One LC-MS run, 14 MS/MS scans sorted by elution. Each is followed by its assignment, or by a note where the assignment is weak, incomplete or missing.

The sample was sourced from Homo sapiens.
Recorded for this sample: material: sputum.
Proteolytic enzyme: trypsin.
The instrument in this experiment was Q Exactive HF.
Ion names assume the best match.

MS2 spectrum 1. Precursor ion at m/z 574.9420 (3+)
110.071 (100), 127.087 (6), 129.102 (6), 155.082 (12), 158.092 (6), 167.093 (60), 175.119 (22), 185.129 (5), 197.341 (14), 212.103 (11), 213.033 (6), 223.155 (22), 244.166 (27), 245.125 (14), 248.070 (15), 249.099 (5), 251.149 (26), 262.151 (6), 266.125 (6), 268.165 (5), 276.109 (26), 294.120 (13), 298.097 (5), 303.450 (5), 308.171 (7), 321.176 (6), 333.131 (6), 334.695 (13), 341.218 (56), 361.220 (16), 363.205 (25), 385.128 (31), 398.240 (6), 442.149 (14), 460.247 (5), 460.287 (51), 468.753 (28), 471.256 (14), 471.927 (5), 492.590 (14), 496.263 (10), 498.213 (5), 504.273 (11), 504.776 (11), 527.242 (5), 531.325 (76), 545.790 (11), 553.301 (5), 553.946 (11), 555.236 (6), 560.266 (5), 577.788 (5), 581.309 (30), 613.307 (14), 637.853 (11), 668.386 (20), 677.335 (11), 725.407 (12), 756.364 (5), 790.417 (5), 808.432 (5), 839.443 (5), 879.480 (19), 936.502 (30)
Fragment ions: 110.071 (imm H), 158.092 (y(1)-NH3), 175.119 (y(1)), 185.129 (internal LA), 212.103 (internal PN), 223.155 (internal HL-CO), 245.125 (y(2)-NH3), 248.070 (b(2)), 251.149 (internal HL), 262.151 (y(2)), 266.125 (internal H[+57.0215]A), 298.097 (internal C[+57.0215]H), 361.220 (y(3)), 363.205 (y(6)++), 385.128 (b(3)), 460.287 (y(4)), 468.753 (y(8)++), 492.590 (y(13)+++), 498.213 (b(4)), 504.273 (y(9)++), 504.776 (y(9)++ isotope), 531.325 (y(5)), 545.790 (y(10)-CH4SO++), 577.788 (y(10)++), 581.309 (y(11)-CH4SO++), 613.307 (y(11)++), 725.407 (y(6)), 839.443 (y(7)), 936.502 (y(8))
Call: SC[+57.0215]HLAM[+15.9949]APNH[+57.0215]AVVSR
How sure: 0.75
Also possible: something else 0.25

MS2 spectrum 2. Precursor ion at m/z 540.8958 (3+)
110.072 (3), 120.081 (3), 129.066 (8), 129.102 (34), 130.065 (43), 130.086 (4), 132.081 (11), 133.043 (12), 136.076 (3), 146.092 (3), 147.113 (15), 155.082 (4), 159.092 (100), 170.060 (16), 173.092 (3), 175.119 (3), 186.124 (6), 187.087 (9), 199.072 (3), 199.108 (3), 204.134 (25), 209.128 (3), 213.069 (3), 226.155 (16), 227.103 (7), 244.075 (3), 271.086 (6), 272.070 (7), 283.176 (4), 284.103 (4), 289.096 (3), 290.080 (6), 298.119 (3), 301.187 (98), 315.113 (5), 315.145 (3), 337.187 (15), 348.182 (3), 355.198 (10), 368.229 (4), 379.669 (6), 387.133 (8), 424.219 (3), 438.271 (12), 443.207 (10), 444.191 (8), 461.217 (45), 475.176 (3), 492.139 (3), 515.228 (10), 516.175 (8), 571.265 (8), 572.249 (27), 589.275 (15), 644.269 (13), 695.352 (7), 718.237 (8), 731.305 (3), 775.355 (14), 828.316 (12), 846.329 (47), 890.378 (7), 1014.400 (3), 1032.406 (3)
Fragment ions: 129.102 (y(1)-H2O), 130.086 (y(1)-NH3), 133.043 (imm C(cam)), 147.113 (y(1)), 155.082 (internal PG), 159.092 (imm W), 186.124 (y(2)-H2O), 199.108 (internal PE-CO), 204.134 (y(2)), 209.128 (b(2)-NH3), 226.155 (b(2)), 227.103 (internal PE), 272.070 (internal EC[+57.0215]-H2O), 283.176 (y(3)-H2O), 289.096 (internal QC[+57.0215]), 290.080 (internal EC[+57.0215]), 301.187 (y(3)), 315.113 (internal C[+57.0215]PG), 315.145 (internal WQ), 337.187 (b(3)-H2O), 355.198 (b(3)), 379.669 (y(6)-NH3++), 387.133 (internal PEC[+57.0215]), 443.207 (y(4)-H2O), 444.191 (y(4)-NH3), 461.217 (y(4)), 475.176 (internal WQC[+57.0215]), 492.139 (internal C[+57.0215]Q[+0.9840]SD), 515.228 (b(4)), 516.175 (internal PEC[+57.0215]Q[+0.9840]), 572.249 (y(5)-NH3), 589.275 (y(5)), 644.269 (b(5)), 718.237 (internal PEC[+57.0215]Q[+0.9840]SD), 731.305 (b(6)), 775.355 (y(6)), 828.316 (b(7)-H2O), 846.329 (b(7)), 890.378 (y(7)), 1014.400 (b(8)-H2O), 1032.406 (b(8))
Call: KPEC[+57.0215]Q[+0.9840]SDWQC[+57.0215]PGK
How sure: 0.99
Also possible: none close
PTMs: carbamidomethylation on C4, deamidation on Q5 and carbamidomethylation on C10
Explained intensity: 80%
Protein: Antileukoproteinase (SLPI, P03973)

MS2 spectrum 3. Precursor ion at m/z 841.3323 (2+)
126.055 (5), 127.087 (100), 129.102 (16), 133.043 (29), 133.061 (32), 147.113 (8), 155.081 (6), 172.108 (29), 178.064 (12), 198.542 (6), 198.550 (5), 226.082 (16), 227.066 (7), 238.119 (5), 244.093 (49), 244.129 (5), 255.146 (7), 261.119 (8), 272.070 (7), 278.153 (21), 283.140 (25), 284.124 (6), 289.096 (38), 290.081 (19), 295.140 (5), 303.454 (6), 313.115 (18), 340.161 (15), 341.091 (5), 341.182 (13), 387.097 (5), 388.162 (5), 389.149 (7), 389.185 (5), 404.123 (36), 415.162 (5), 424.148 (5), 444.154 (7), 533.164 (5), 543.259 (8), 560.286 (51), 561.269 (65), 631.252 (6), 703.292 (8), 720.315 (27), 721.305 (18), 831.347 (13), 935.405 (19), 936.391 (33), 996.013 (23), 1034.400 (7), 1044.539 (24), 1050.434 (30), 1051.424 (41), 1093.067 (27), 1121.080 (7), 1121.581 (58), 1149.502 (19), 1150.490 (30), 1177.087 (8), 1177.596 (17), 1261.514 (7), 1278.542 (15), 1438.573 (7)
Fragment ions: 129.102 (y(1)-H2O), 133.043 (imm C(cam)), 147.113 (y(1)), 226.082 (b(2)-H2O), 227.066 (b(2)-NH3), 244.093 (b(2)), 278.153 (y(2)), 283.140 (internal PGQ), 387.097 (b(3)-NH3), 388.162 (internal C[+57.0215]QV), 389.185 (y(3)-NH3), 404.123 (b(3)), 444.154 (internal Q[+0.9840]C[+57.0215]PG), 543.259 (y(5)-NH3), 560.286 (y(5)), 631.252 (b(5)), 703.292 (y(6)-NH3), 720.315 (y(6)), 936.391 (y(8)), 1034.400 (y(9)-NH3), 1051.424 (y(9)), 1150.490 (y(10)), 1261.514 (y(11)-NH3), 1278.542 (y(11)), 1438.573 (y(12))
Call: DQC[+57.0215]QVDSQ[+0.9840]C[+57.0215]PGQMK
How sure: 0.45
Also possible: DQC[+57.0215]QVDSQC[+57.0215]PGQ[+0.9840]MK 0.30; DQC[+57.0215]Q[+0.9840]VDSQC[+57.0215]PGQMK 0.20
Protein: WAP four-disulfide core domain protein 2 (WFDC2, Q14508)

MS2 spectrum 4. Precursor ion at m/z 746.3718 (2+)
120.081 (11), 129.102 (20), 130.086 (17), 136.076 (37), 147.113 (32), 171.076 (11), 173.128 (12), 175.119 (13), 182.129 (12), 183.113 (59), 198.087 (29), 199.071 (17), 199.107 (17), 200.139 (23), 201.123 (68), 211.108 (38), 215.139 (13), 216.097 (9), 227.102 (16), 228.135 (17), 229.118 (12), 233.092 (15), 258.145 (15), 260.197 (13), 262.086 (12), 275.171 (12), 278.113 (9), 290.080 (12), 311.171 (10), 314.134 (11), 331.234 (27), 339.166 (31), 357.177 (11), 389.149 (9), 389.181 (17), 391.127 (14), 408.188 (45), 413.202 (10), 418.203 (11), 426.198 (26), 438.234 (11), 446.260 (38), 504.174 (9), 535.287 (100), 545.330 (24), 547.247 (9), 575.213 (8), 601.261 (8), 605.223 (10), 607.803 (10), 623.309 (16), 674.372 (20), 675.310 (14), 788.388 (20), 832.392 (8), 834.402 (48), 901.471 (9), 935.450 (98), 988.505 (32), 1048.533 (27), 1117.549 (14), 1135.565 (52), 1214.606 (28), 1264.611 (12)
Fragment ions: 129.102 (y(1)-H2O), 130.086 (y(1)-NH3), 147.113 (y(1)), 198.087 (internal QS-H2O), 200.139 (internal VQ-CO), 201.123 (a(2)), 211.108 (b(2)-H2O), 215.139 (internal LT), 216.097 (internal QS), 228.135 (internal VQ), 229.118 (b(2)), 260.197 (y(2)), 262.086 (internal TC[+57.0215]), 290.080 (internal C[+57.0215]E), 331.234 (y(3)), 339.166 (b(3)-H2O), 357.177 (b(3)), 389.149 (internal C[+57.0215]EV), 391.127 (internal TC[+57.0215]E), 426.198 (b(4)-H2O), 446.260 (y(4)), 504.174 (internal C[+57.0215]EVD), 545.330 (y(5)), 623.309 (y(11)-H2O++), 674.372 (y(6)), 834.402 (y(7)), 935.450 (y(8)), 1048.533 (y(9)), 1117.549 (y(10)-H2O), 1135.565 (y(10))
Call: Q[+0.9840]VQSLTC[+57.0215]EVDALK
How sure: 0.80
Also possible: QVQ[+0.9840]SLTC[+57.0215]EVDALK 0.15
Protein: Vimentin (VIM, P08670)

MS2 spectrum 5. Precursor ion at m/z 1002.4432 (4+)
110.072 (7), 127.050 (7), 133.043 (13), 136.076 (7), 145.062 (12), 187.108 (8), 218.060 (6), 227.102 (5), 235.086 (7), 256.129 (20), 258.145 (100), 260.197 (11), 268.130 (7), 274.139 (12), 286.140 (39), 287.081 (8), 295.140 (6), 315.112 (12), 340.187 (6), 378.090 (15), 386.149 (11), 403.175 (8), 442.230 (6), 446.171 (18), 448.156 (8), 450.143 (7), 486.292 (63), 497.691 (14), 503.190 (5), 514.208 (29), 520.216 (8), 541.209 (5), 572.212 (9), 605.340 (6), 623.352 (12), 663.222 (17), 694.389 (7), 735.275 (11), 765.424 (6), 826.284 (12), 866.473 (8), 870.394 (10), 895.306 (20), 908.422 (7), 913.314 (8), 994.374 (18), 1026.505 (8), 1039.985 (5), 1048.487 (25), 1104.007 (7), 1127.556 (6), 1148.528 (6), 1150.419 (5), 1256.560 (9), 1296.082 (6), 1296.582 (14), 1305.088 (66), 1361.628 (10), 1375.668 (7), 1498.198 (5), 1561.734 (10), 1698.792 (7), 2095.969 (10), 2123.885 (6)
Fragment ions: 110.072 (imm H), 133.043 (imm C(cam)), 136.076 (imm Y), 145.062 (a(1)), 187.108 (internal SV), 218.060 (internal C[+57.0215]G), 227.102 (internal PE), 256.129 (internal SVS-H2O), 258.145 (a(2)), 260.197 (y(2)), 268.130 (b(2)-H2O), 274.139 (internal SVS), 286.140 (b(2)), 315.112 (internal PGC[+57.0215]), 340.187 (internal PEL), 378.090 (internal C[+57.0215]GC[+57.0215]), 386.149 (internal PGC[+57.0215]A), 446.171 (b(3)), 486.292 (y(4)), 503.190 (b(4)), 514.208 (internal PGC[+57.0215]AQ), 605.340 (y(5)-H2O), 623.352 (y(5)), 663.222 (b(5)), 694.389 (y(6)), 765.424 (y(7)), 826.284 (b(6)), 866.473 (y(8)), 870.394 (y(23)+++), 895.306 (b(7)-H2O), 913.314 (b(7)), 994.374 (b(8)-H2O), 1026.505 (y(9)), 1048.487 (y(18)++), 1104.007 (y(19)-NH3++), 1127.556 (y(10)), 1256.560 (y(22)++), 1296.082 (y(23)-H2O++), 1296.582 (y(23)-NH3++), 1305.088 (y(23)++), 1361.628 (y(24)++), 1375.668 (y(12)), 1498.198 (y(27)++), 1561.734 (y(14)), 1698.792 (y(15)), 2095.969 (y(18))
Call: [+57.0215]-DLC[+57.0215]GC[+57.0215]YSVSSVLPGC[+57.0215]AQPWNHGETFTC[+57.0215]TAAHPELK
How sure: 0.75
Also possible: something else 0.25

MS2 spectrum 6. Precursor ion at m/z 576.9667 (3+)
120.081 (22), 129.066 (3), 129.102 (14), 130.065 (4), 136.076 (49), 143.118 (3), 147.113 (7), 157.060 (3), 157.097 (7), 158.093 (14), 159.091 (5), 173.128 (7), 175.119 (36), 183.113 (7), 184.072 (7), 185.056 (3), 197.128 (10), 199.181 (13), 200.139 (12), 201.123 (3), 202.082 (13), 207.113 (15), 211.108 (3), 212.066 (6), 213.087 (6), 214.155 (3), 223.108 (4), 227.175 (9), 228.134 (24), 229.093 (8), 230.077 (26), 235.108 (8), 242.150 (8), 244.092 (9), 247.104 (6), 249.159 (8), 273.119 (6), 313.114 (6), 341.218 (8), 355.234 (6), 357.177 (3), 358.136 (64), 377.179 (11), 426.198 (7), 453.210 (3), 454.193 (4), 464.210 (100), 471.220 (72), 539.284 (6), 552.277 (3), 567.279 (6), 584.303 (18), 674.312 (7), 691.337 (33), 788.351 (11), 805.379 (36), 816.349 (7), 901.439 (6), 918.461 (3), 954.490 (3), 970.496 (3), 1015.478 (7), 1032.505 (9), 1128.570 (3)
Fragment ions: 158.093 (y(1)-NH3), 173.128 (internal IS-CO), 175.119 (y(1)), 183.113 (internal IS-H2O), 199.181 (internal LI-CO), 200.139 (internal LN-CO), 201.123 (internal IS), 202.082 (a(2)), 212.066 (b(2)-H2O), 214.155 (internal QL-CO), 227.175 (internal LI), 228.134 (internal LN), 229.093 (internal NN), 230.077 (b(2)), 242.150 (internal QL), 244.092 (internal DQ), 273.119 (y(2)-NH3), 341.218 (internal ILN), 355.234 (internal QLI), 357.177 (internal DQL), 358.136 (b(3)), 377.179 (y(3)), 453.210 (b(4)-H2O), 454.193 (b(4)-NH3), 464.210 (y(4)), 471.220 (b(4)), 567.279 (b(5)-NH3), 584.303 (b(5)), 674.312 (y(6)-NH3), 691.337 (y(6)), 788.351 (y(7)-NH3), 805.379 (y(7)), 901.439 (y(8)-NH3), 918.461 (y(8)), 1015.478 (y(9)-NH3), 1032.505 (y(9)), 1128.570 (y(10)-NH3)
Call: [+57.0215]-GDQLILNLNNISSDR
How sure: 0.70
Also possible: something else 0.30

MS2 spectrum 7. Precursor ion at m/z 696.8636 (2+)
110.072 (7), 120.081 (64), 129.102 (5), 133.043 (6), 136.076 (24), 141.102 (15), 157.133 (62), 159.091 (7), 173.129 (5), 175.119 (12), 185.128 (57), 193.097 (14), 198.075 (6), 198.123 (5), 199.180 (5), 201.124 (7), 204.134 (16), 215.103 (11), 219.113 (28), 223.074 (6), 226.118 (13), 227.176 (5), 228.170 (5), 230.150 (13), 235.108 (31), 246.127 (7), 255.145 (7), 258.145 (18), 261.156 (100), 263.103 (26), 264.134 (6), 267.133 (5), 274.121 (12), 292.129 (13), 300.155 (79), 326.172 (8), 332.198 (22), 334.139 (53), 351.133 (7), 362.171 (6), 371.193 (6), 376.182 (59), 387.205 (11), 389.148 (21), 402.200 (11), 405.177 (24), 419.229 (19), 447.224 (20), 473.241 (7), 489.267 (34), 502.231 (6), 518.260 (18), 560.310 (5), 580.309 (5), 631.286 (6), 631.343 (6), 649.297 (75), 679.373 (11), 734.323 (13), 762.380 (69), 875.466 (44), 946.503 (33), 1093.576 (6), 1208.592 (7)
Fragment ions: 120.081 (imm F), 129.102 (y(1)-H2O), 133.043 (imm C(cam)), 157.133 (a(2)), 185.128 (b(2)), 199.180 (internal LL-CO), 204.134 (y(2)), 219.113 (internal FA), 227.176 (internal LL), 235.108 (internal DF-CO), 246.127 (internal LC[+57.0215]-CO), 263.103 (internal DF), 274.121 (internal LC[+57.0215]), 300.155 (b(3)), 332.198 (internal FAL), 334.139 (internal ADF), 376.182 (y(3)), 387.205 (internal LLC[+57.0215]), 405.177 (internal ADFA), 419.229 (a(4)), 447.224 (b(4)), 489.267 (y(4)), 518.260 (b(5)), 631.286 (y(5)-H2O), 631.343 (b(6)), 649.297 (y(5)), 762.380 (y(6)), 875.466 (y(7)), 946.503 (y(8)), 1093.576 (y(9)), 1208.592 (y(10))
Call: LADFALLC[+57.0215]LD[+57.0215]GK
How sure: 0.45
Also possible: LADFALLC[+57.0215]LDGK[+57.0215] 0.30; something else 0.25

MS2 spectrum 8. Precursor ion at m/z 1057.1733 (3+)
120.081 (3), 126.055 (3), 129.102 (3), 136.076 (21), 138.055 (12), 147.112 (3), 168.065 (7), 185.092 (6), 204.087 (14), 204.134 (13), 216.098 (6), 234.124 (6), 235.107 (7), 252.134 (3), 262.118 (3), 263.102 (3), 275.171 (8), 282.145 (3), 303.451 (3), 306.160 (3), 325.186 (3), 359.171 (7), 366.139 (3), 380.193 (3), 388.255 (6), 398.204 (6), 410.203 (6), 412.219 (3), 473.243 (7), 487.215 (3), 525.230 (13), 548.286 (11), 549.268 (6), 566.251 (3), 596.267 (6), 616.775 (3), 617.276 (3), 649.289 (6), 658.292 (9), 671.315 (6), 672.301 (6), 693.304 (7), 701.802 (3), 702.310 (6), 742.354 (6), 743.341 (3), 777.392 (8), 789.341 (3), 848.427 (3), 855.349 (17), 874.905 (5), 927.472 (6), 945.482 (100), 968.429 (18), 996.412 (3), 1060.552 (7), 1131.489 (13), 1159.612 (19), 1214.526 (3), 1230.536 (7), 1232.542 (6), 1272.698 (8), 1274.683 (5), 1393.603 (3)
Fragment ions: 120.081 (imm F), 129.102 (y(1)-H2O), 136.076 (imm Y), 147.112 (y(1)), 185.092 (internal PS), 204.134 (y(2)), 216.098 (internal SQ), 234.124 (a(2)), 262.118 (b(2)), 275.171 (y(3)), 282.145 (internal PPS), 359.171 (b(3)), 380.193 (y(7)-H2O++), 388.255 (y(4)), 398.204 (internal PATQ), 473.243 (y(9)++), 548.286 (y(5)), 671.315 (internal PATQC[+57.0215]L), 672.301 (b(6)), 777.392 (y(7)), 848.427 (y(8)), 927.472 (y(9)-H2O), 945.482 (y(9)), 1159.612 (y(11)), 1230.536 (b(12)), 1272.698 (y(12))
Call: NFPPSQ[+0.9840]DASGDLYTTSSQLTLPATQC[+57.0215]LAGK
How sure: 0.55
Also possible: NFPPSQDASGDLYTTSSQLTLPATQC[+57.0215]LAGK via the M+1 peak 0.25; something else 0.20

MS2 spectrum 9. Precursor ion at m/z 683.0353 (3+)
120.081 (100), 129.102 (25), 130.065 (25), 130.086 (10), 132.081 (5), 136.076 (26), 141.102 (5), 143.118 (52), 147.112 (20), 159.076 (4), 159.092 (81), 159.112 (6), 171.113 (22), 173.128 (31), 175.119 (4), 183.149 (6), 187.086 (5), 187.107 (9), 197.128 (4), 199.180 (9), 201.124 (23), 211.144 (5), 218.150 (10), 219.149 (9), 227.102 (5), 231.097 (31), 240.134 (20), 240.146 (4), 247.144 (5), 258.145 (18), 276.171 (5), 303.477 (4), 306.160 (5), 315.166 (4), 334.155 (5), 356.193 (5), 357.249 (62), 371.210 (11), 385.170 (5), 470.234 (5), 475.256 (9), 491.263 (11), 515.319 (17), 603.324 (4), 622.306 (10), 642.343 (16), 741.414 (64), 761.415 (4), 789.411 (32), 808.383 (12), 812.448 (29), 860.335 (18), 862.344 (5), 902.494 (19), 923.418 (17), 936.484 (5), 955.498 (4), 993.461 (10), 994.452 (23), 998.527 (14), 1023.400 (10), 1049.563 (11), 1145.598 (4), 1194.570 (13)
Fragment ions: 120.081 (imm F), 129.102 (y(1)-H2O), 130.086 (y(1)-NH3), 147.112 (y(1)), 159.076 (internal SA), 159.092 (imm W), 183.149 (internal PL-CO), 211.144 (internal PL), 219.149 (internal VF-CO), 227.102 (internal PE), 240.134 (b(2)-H2O), 247.144 (internal VF), 258.145 (b(2)), 306.160 (internal FW-CO), 334.155 (internal FW), 357.249 (y(3)), 371.210 (y(7)++), 385.170 (internal APES), 515.319 (y(5)), 642.343 (b(5)), 741.414 (y(7)), 761.415 (a(6)), 789.411 (b(6)), 812.448 (y(8)), 902.494 (b(7)), 998.527 (y(9)), 1049.563 (b(8)), 1145.598 (y(10))
Call: KED[+57.0215]LVFIFWAPESAPLK
How sure: 0.25
Also possible: KE[+57.0215]DLVFIFWAPESAPLK 0.25; [+57.0215]-KEDLVFIFWAPESAPLK 0.15; something else 0.35

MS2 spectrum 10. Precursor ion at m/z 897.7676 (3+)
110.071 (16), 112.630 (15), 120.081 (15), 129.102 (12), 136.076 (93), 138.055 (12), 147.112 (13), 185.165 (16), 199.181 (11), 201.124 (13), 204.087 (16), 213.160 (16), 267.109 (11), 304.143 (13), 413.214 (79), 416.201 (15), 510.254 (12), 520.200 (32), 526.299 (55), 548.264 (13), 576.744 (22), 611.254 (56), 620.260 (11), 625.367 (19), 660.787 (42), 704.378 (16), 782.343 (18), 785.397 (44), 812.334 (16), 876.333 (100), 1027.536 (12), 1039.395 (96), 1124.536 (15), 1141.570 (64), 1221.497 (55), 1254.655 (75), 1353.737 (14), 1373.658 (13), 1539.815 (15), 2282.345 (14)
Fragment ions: 110.071 (imm H), 129.102 (y(1)-H2O), 136.076 (imm Y), 147.112 (y(1)), 185.165 (internal VL-CO), 201.124 (internal LS), 213.160 (internal VL), 267.109 (internal HE), 304.143 (b(2)), 413.214 (y(3)), 520.200 (b(8)++), 526.299 (y(4)), 576.744 (b(9)++), 611.254 (b(10)-H2O++), 620.260 (b(10)++), 625.367 (y(5)), 660.787 (b(11)-H2O++), 785.397 (y(6)), 812.334 (b(7)-CH4SO), 876.333 (b(7)), 1039.395 (b(8)), 1124.536 (y(9)-NH3), 1141.570 (y(9)), 1221.497 (b(10)-H2O), 1254.655 (y(10)), 1373.658 (b(12)-CH4SO), 1539.815 (y(13))
Call: RM[+15.9949]PC[+57.0215]AEDYLSVVLNQ[+0.9840]LC[+57.0215]VLHEK
How sure: 0.85
Also possible: RM[+15.9949]PC[+57.0215]AEDYLSVVLN[+0.9840]QLC[+57.0215]VLHEK 0.10
PTMs: oxidation on M2, carbamidomethylation on C4, deamidation on Q15 and carbamidomethylation on C17
Explained intensity: 85%
Protein: Albumin (ALB, P02768)

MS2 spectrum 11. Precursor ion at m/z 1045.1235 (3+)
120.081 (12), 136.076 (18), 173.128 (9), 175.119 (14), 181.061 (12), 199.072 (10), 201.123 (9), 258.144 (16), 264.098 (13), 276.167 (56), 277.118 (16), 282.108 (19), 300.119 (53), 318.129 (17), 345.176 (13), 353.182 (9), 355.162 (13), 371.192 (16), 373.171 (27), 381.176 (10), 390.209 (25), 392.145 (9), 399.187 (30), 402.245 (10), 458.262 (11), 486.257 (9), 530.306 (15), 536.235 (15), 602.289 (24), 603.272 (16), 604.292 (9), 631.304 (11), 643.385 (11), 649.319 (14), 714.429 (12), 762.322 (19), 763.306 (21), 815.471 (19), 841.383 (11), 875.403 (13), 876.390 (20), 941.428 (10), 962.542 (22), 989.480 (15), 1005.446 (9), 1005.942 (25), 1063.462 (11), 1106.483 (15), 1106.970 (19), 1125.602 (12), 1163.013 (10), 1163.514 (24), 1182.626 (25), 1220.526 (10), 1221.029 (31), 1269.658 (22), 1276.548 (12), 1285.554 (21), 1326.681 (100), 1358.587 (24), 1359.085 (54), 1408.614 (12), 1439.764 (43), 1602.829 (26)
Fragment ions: 120.081 (imm F), 136.076 (imm Y), 173.128 (internal TV-CO), 175.119 (y(1)), 199.072 (b(2)-H2O), 201.123 (internal TV), 276.167 (y(2)), 277.118 (internal FE), 300.119 (b(3)-H2O), 318.129 (b(3)), 392.145 (internal FED), 399.187 (b(4)-H2O), 603.272 (y(5)), 763.306 (y(6)), 841.383 (y(13)++), 876.390 (y(7)), 941.428 (y(15)++), 989.480 (y(8)), 1005.942 (y(16)++), 1063.462 (y(17)++), 1106.970 (y(18)++), 1163.514 (y(19)++), 1221.029 (y(20)++), 1276.548 (y(21)-H2O++), 1285.554 (y(21)++), 1359.085 (y(22)++), 1408.614 (y(23)++)
Call: ESTVFEDLSDEAERDEYELLC[+57.0215]PDN[+0.9840]TR
How sure: 0.75
Also possible: something else 0.25

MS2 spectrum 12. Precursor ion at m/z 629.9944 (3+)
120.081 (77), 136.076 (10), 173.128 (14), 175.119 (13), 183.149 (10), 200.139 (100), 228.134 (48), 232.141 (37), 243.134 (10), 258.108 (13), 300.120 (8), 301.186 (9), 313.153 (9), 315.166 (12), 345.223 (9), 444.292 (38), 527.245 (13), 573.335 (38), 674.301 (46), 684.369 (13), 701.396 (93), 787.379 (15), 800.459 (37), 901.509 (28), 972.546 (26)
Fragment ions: 175.119 (y(1)), 200.139 (a(2)), 228.134 (b(2)), 232.141 (y(2)), 243.134 (internal EL), 258.108 (internal QE), 315.166 (b(3)), 345.223 (y(3)), 444.292 (y(4)), 527.245 (b(5)-H2O), 573.335 (y(5)), 674.301 (b(6)), 684.369 (y(6)-NH3), 701.396 (y(6)), 787.379 (b(7)), 800.459 (y(7)), 901.509 (y(8)), 972.546 (y(9))
Call: [+57.0215]-AVSTEELEATVQEVLGR
How sure: 0.75
Also possible: something else 0.25

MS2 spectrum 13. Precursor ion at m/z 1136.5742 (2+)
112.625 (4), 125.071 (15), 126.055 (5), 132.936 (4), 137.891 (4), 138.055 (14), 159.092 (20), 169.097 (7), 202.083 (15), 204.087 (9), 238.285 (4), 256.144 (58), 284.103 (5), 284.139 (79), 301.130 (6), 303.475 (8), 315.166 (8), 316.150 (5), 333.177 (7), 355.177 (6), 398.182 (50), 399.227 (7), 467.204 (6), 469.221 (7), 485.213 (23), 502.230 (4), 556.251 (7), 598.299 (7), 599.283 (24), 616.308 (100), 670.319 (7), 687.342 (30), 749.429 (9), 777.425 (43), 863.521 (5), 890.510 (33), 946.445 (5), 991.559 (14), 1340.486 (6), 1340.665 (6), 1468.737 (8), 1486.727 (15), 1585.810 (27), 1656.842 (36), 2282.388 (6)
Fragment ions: 159.092 (imm W), 169.097 (internal AP), 202.083 (internal NS), 256.144 (internal PW-CO), 284.139 (internal PW), 301.130 (internal WN), 315.166 (y(3)-H2O), 316.150 (y(3)-NH3), 333.177 (y(3)), 355.177 (internal APW), 398.182 (internal PWN), 399.227 (internal DGLL), 469.221 (internal APWN), 485.213 (internal PWNS), 502.230 (y(4)-NH3), 598.299 (y(5)-H2O), 599.283 (y(5)-NH3), 616.308 (y(5)), 670.319 (y(6)-NH3), 687.342 (y(6)), 749.429 (a(7)), 777.425 (b(7)), 890.510 (b(8)), 991.559 (b(9)), 1468.737 (b(13)-H2O), 1486.727 (b(13)), 1585.810 (b(14)), 1656.842 (b(15))
Call: LQDGLLHITTC[+57.0215]SFVAPWNSL
How sure: 0.90
Also possible: none close
PTMs: carbamidomethylation on C11
Explained intensity: 85%
Protein: Metalloproteinase inhibitor 1 (TIMP1, P01033)

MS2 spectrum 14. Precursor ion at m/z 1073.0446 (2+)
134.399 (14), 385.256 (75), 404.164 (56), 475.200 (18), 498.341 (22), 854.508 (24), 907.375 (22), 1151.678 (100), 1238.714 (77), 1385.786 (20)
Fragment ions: 385.256 (y(3)), 404.164 (b(3)), 475.200 (b(4)), 498.341 (y(4)), 854.508 (y(7)), 907.375 (b(8)), 1151.678 (y(10)), 1238.714 (y(11)), 1385.786 (y(12))
Call: C[+39.9949]FLAGNNFSPTVNLELPLR
How sure: 0.40
Also possible: something else 0.60